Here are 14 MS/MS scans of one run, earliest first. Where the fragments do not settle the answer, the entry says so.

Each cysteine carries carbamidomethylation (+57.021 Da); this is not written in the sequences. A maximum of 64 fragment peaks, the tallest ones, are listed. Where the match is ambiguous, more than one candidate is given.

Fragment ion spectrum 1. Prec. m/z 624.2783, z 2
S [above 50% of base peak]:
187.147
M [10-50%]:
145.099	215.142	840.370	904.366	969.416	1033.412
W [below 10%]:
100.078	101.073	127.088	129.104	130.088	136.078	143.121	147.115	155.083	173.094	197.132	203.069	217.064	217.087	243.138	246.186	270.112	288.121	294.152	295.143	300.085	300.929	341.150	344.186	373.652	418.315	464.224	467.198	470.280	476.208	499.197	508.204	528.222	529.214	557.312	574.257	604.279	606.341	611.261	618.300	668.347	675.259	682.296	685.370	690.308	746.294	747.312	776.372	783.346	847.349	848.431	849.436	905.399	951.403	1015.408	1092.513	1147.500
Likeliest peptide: TIEGTAM[Oxidation]SMM[Dioxidation]K [tentative, 40%]; alternatively TIEGTAM[Oxidation]SM[Dioxidation]MK [tentative, 40%]; alternatively TIEGTAMSM[Dioxidation]M[Oxidation]K [doubtful, 5%]
What each peak is for the leading candidate:
147.115 → y1
528.222 → y4
675.259 → y5
746.294 → y6
373.652 → y6^2
847.349 → y7
904.366 → y8
1033.412 → y9
215.142 → b2
344.186 → b3
129.104 → y1-H2O
130.088 → y1-NH3
611.261 → y5-CH4SO
682.296 → y6-CH4SO
783.346 → y7-CH4SO
840.370 → y8-CH4SO
969.416 → y9-CH4SO
1015.408 → y9-H2O
508.204 → y9-H2O^2
197.132 → b2-H2O
187.147 → a2
145.099 → int. TA-CO
155.083 → int. TA-H2O
173.094 → int. TA
243.138 → int. IE
270.112 → int. EGT-H2O
288.121 → int. EGT

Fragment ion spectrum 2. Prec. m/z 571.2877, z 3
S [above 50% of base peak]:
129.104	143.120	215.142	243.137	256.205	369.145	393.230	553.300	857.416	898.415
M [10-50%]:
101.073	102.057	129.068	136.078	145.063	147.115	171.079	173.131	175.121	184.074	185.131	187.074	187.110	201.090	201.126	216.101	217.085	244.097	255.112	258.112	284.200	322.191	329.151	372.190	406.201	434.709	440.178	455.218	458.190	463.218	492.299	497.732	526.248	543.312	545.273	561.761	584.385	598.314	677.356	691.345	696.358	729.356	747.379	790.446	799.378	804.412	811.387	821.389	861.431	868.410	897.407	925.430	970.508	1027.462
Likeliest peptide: LSEYGENQLDEGKTK picked at isotope +1 [fairly confident, 85%]
PTMs: none
Protein's organism: Carnobacterium maltaromaticum
What each peak is:
147.115 → y1
677.356 → y6
790.446 → y7
691.345 → y12^2
799.378 → y14^2
201.126 → b2
129.104 → y1-H2O
173.131 → a2
101.073 → imm(Q)
102.057 → imm(E)
136.078 → imm(Y)

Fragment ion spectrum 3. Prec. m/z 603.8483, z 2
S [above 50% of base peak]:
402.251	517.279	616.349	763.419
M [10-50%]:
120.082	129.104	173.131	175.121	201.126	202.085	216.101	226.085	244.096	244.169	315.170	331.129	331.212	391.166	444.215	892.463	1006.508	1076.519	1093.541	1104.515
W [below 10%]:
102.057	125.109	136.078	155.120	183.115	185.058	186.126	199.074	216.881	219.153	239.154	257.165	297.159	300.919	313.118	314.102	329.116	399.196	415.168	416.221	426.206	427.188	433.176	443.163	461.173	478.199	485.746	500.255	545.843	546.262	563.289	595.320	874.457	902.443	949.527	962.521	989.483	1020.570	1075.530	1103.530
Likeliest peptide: not identified

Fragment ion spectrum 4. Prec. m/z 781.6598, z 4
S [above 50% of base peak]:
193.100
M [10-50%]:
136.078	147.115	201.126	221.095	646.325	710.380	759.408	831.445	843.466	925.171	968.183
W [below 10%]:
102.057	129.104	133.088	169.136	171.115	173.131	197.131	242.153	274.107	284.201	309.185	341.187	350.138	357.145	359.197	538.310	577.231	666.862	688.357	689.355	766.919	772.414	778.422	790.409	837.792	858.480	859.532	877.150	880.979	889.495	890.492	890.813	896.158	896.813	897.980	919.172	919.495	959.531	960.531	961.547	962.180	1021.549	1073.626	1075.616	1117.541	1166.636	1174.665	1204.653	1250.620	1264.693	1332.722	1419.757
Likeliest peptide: GYESGTPVLDKNTVEISGAESEVDKVATVK picked at isotope +1 [confident, 98%]
PTMs: none
Protein's organism: Carnobacterium maltaromaticum
What each peak is:
147.115 → y1
859.532 → y8
1075.616 → y10
538.310 → y10^2
1204.653 → y11
1332.722 → y13
666.862 → y13^2
1419.757 → y14
710.380 → y14^2
766.919 → y15^2
831.445 → y16^2
880.979 → y17^2
1166.636 → y22^2
1264.693 → y24^2
843.466 → y24^3
877.150 → y25^3
896.158 → y26^3
925.171 → y27^3
968.183 → y28^3
221.095 → b2
350.138 → b3
129.104 → y1-H2O
201.126 → y4-NH3^2
577.231 → b6-H2O
193.100 → a2
169.136 → int. PV-CO
171.115 → int. VA
197.131 → int. PV
274.107 → int. ESG
102.057 → imm(E)
136.078 → imm(Y)

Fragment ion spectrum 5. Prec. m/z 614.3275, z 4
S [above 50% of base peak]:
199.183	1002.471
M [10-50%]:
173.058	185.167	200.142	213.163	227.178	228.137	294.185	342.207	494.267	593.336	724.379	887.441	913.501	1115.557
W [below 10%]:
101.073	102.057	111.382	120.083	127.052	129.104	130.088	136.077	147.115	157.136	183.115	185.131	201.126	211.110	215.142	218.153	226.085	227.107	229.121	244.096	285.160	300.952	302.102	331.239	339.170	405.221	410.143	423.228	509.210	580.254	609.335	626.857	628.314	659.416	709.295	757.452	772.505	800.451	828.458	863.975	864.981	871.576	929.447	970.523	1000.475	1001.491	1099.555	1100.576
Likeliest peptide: VIGDENPESFLHIDKAEIDLAK picked at isotope +1 [fairly confident, 90%]
PTMs: none
Protein's organism: Carnobacterium maltaromaticum
What each peak is:
147.115 → y1
218.153 → y2
331.239 → y3
626.857 → y11^2
800.451 → y14^2
864.981 → y15^2
913.501 → y16^2
609.335 → y16^3
970.523 → y17^2
213.163 → b2
129.104 → y1-H2O
130.088 → y1-NH3
200.142 → y2-H2O
201.126 → y2-NH3
185.167 → a2
302.102 → int. GDE
342.207 → int. IDL
102.057 → imm(E)
120.083 → imm(F)

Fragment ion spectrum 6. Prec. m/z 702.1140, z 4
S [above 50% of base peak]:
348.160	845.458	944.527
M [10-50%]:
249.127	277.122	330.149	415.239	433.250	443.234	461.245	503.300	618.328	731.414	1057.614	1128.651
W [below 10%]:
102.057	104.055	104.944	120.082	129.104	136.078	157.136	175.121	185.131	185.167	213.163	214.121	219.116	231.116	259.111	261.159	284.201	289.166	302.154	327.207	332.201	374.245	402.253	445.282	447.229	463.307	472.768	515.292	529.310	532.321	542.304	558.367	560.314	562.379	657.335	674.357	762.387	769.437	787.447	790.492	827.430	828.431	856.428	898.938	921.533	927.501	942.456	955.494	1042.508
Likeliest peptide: VILHVIDMSGSEGRDPFDDYLAINK picked at isotope +1 [fairly confident, 90%]
PTMs: none
Protein's organism: Carnobacterium maltaromaticum
What each peak is:
261.159 → y2
374.245 → y3
445.282 → y4
558.367 → y5
762.387 → y13^2
898.938 → y16^2
942.456 → y17^2
213.163 → b2
463.307 → b4
562.379 → b5
790.492 → b7
921.533 → b8
1042.508 → b19^2
129.104 → y1-H2O
185.167 → a2
102.057 → imm(E)
104.055 → imm(M)
120.082 → imm(F)
136.078 → imm(Y)

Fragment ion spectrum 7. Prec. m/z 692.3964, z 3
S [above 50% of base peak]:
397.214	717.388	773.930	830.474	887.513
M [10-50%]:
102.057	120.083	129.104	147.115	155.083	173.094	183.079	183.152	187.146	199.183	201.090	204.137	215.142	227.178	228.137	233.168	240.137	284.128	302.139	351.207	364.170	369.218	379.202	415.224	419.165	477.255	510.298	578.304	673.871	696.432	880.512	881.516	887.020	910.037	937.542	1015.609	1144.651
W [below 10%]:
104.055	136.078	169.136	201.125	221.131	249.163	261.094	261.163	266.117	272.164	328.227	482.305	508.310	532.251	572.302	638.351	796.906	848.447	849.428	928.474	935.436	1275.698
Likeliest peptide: EATLILSAMEKPVLTLCGK picked at isotope +1 [confident, 99%]
PTMs: only the fixed ones
Protein's organism: Carnobacterium maltaromaticum
What each peak is:
147.115 → y1
204.137 → y2
364.170 → y3
477.255 → y4
578.304 → y5
887.513 → y8
1015.609 → y9
508.310 → y9^2
1144.651 → y10
1275.698 → y11
638.351 → y11^2
673.871 → y12^2
717.388 → y13^2
773.930 → y14^2
830.474 → y15^2
887.020 → y16^2
937.542 → y17^2
201.090 → b2
302.139 → b3
415.224 → b4
129.104 → y1-H2O
183.079 → b2-H2O
284.128 → b3-H2O
397.214 → b4-H2O
510.298 → b5-H2O
102.057 → a1
173.094 → a2
187.146 → int. TL-CO
199.183 → int. LI-CO
201.125 → int. LS
215.142 → int. TL
227.178 → int. LI
261.094 → int. ME
272.164 → int. LSA
328.227 → int. TLI
419.165 → int. SAME
104.055 → imm(M)

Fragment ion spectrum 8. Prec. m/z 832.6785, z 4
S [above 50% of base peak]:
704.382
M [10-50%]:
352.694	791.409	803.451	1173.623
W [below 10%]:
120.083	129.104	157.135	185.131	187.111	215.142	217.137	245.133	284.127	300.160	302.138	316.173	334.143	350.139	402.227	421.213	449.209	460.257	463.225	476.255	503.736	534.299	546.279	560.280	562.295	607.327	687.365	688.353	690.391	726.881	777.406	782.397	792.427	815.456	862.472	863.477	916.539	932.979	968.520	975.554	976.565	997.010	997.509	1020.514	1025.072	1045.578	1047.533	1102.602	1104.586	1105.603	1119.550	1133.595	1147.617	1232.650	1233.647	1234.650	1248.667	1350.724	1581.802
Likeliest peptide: TTDM[Oxidation]DKIQGLITGADDYVAKPFNPLEVMAR picked at isotope +2 [tentative, 60%]
What each peak is:
815.456 → y7
1173.623 → y10
932.979 → y16^2
997.010 → y18^2
1047.533 → y19^2
503.736 → b9^2
1119.550 → b10
560.280 → b10^2
120.083 → imm(F)
997.509 → y18^2 13C

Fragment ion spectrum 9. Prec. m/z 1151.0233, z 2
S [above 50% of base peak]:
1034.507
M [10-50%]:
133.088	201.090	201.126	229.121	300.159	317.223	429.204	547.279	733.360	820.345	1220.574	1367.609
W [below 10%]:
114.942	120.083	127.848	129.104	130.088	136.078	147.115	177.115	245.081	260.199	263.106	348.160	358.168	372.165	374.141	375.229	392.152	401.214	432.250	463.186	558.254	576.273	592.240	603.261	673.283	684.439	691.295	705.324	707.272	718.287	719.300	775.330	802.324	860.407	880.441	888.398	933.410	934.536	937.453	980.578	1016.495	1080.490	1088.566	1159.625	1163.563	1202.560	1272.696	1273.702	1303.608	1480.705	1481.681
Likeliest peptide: DIAEFDELM[Oxidation]GEPGFWDDGIK picked at isotope +1 [confident, 99%]
PTMs: oxidation on M9
Protein's organism: Carnobacterium maltaromaticum
What each peak is:
147.115 → y1
260.199 → y2
317.223 → y3
432.250 → y4
547.279 → y5
733.360 → y6
937.453 → y8
1034.507 → y9
1220.574 → y11
1367.609 → y12
1480.705 → y13
229.121 → b2
300.159 → b3
429.204 → b4
576.273 → b5
820.345 → b7
129.104 → y1-H2O
130.088 → y1-NH3
1016.495 → y9-H2O
1202.560 → y11-H2O
1303.608 → y12-CH4SO
201.126 → a2
201.090 → int. AE
245.081 → int. DE
263.106 → int. FD
348.160 → int. AEF
358.168 → int. DEL
374.141 → int. EFD-H2O
392.152 → int. EFD
463.186 → int. AEFD
603.261 → int. PGFWD
718.287 → int. PGFWDD
120.083 → imm(F)

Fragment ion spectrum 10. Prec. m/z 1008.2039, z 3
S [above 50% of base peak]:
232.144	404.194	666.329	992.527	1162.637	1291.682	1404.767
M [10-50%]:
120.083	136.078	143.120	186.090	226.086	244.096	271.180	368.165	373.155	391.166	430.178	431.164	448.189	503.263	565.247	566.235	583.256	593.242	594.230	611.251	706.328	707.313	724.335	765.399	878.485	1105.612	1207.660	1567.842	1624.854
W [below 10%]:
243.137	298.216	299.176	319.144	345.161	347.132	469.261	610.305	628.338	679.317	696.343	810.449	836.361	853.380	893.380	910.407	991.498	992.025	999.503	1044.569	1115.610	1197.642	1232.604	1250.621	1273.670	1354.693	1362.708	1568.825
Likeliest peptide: GAGITDITVLVVAADDGVM[Oxidation]PQTVEAINHAK picked at isotope +1 [fairly confident, 90%]
PTMs: oxidation on M19
Protein's organism: Carnobacterium maltaromaticum
What each peak is:
469.261 → y4
1207.660 → y11
1354.693 → y12
991.498 → y19^2
1197.642 → y23^2
186.090 → b3
299.176 → b4
628.338 → b7
1568.825 → b17
765.399 → y7-NH3
810.449 → b9-H2O
271.180 → a4

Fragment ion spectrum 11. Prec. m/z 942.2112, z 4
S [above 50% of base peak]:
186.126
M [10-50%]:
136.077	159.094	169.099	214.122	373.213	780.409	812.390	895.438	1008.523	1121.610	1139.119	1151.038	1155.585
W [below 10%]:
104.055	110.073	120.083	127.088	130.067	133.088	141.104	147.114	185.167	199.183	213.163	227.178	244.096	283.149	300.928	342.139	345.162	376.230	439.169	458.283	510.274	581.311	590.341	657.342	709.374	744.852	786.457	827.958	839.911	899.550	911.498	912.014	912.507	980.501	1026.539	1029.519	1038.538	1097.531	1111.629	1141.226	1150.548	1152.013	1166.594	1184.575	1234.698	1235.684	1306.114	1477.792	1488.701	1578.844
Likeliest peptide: NVMDGYFDNSGYHLNVNVFTNELLLDAQAHPEK picked at isotope +1 [leaning, 80%]
What each peak is:
147.114 → y1
373.213 → y3
510.274 → y4
581.311 → y5
709.374 → y6
780.409 → y7
895.438 → y8
1008.523 → y9
1121.610 → y10
1234.698 → y11
1477.792 → y13
1578.844 → y14
1184.575 → y31^3
214.122 → b2
345.162 → b3
130.067 → y2-NH3^2
186.126 → a2
199.183 → int. LL-CO
227.178 → int. LL
244.096 → int. NE
104.055 → imm(M)
110.073 → imm(H)
120.083 → imm(F)
136.077 → imm(Y)

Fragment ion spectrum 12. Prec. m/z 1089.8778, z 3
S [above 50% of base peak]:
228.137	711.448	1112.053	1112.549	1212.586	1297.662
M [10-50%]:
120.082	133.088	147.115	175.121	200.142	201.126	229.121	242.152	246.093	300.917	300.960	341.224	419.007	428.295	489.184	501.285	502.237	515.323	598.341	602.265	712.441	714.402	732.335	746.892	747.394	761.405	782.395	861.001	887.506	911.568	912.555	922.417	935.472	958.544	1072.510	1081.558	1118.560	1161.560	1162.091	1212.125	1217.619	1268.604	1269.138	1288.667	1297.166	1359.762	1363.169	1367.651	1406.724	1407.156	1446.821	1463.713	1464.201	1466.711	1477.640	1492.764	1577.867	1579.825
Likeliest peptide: unidentified

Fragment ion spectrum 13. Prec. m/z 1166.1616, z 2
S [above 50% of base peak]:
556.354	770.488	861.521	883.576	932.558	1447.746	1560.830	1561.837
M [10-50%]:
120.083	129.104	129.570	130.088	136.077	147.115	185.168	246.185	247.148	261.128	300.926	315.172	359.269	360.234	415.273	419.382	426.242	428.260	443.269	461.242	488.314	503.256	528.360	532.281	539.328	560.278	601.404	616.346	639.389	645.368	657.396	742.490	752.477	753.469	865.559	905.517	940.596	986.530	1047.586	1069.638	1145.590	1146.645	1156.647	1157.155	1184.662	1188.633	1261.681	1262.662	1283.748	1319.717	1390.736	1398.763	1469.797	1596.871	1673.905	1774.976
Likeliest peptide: KSNLLTILGEDVDAPYLELVK picked at isotope +1 [confident, 99%]
PTMs: none
Protein's organism: Carnobacterium maltaromaticum
What each peak is:
147.115 → y1
246.185 → y2
359.269 → y3
488.314 → y4
601.404 → y5
861.521 → y7
932.558 → y8
1047.586 → y9
1146.645 → y10
1261.681 → y11
1390.736 → y12
1447.746 → y13
1560.830 → y14
1673.905 → y15
1774.976 → y16
443.269 → b4
556.354 → b5
657.396 → b6
770.488 → b7
883.576 → b8
940.596 → b9
1069.638 → b10
1184.662 → b11
1283.748 → b12
1398.763 → b13
1469.797 → b14
986.530 → b18^2
129.104 → y1-H2O
130.088 → y1-NH3
426.242 → b4-NH3
539.328 → b5-NH3
639.389 → b6-H2O
752.477 → b7-H2O
753.469 → b7-NH3
865.559 → b8-H2O
415.273 → a4
528.360 → a5
742.490 → a7
1156.647 → precursor-H2O^2
1157.155 → precursor-NH3^2
261.128 → int. PY
315.172 → int. SNL
503.256 → int. PYLE
616.346 → int. PYLEL
136.077 → imm(Y)
1561.837 → y14 13C

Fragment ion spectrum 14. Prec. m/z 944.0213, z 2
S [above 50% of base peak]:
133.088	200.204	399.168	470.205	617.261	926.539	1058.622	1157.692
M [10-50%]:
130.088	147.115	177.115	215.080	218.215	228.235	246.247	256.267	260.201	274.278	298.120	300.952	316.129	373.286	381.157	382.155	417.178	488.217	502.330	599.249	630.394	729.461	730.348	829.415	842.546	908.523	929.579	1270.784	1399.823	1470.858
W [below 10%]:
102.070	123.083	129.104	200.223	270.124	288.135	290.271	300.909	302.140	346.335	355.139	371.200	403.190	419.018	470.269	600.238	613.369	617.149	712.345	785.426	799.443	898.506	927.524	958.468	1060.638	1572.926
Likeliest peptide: [Carbamyl]-GNTTAELVESLVQEIIK [fairly confident, 85%]
PTMs: carbamylation on the N-terminus
Protein's organism: Carnobacterium maltaromaticum
What each peak is:
147.115 → y1
260.201 → y2
373.286 → y3
502.330 → y4
630.394 → y5
729.461 → y6
842.546 → y7
929.579 → y8
1058.622 → y9
1157.692 → y10
1270.784 → y11
1399.823 → y12
1470.858 → y13
215.080 → b2
316.129 → b3
417.178 → b4
488.217 → b5
617.261 → b6
730.348 → b7
829.415 → b8
958.468 → b9
129.104 → y1-H2O
130.088 → y1-NH3
613.369 → y5-NH3
298.120 → b3-H2O
399.168 → b4-H2O
470.205 → b5-H2O
599.249 → b6-H2O
600.238 → b6-NH3
288.135 → a3
302.140 → int. TAE
371.200 → int. QEI
403.190 → int. TTAE
470.269 → int. LVQE

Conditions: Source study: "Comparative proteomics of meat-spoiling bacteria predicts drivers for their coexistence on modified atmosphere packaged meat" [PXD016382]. Experimental condition: material: bacterial cells; medium: meat simulation medium; time: exponential growth phase. Protease for the digest: trypsin. MS instrument: Q Exactive HF-X | fragmentation: HCD.